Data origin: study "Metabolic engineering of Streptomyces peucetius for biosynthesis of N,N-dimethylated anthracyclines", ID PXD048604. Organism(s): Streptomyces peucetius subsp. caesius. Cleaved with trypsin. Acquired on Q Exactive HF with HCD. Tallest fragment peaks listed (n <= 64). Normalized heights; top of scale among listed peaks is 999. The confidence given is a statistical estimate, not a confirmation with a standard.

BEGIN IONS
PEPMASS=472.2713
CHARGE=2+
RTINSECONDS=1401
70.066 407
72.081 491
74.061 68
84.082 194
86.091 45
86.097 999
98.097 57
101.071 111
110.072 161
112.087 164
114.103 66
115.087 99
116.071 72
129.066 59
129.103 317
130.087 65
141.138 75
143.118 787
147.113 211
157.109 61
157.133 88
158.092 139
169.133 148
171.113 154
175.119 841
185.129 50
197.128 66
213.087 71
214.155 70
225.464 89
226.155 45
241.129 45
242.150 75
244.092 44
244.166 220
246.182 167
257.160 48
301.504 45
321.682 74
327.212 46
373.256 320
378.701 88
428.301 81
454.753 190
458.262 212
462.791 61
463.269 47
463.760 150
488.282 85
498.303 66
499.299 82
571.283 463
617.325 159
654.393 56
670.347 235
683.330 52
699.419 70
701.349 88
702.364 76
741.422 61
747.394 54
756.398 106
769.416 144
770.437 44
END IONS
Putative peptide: GLREDVVR
Match probability: 0.99
Mods: none
Monoisotopic mass: 942.5247 Da
Mass error: +3.6 ppm
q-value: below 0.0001
Precursor neutral mass: 942.528 Da
Order not fixed by the main ion series: G1-L2
Assigned peaks: 72.081 -> Imm-V, 86.097 -> Imm-L/I, 112.087 -> Imm-R-NH3, 143.118 -> a2, 157.109 -> y1-H2O, 158.092 -> y1-NH3, 171.113 -> b2, 175.119 -> y1, 257.160 -> y2-NH3, 327.212 -> b3, 373.256 -> y3, 378.701 -> y6-NH3 2+, 463.269 -> precursor-H2O 2+, 463.760 -> precursor-NH3 2+, 488.282 -> y4, 571.283 -> b5, 617.325 -> y5, 670.347 -> b6, 741.422 -> a7, 756.398 -> y6-NH3, 769.416 -> b7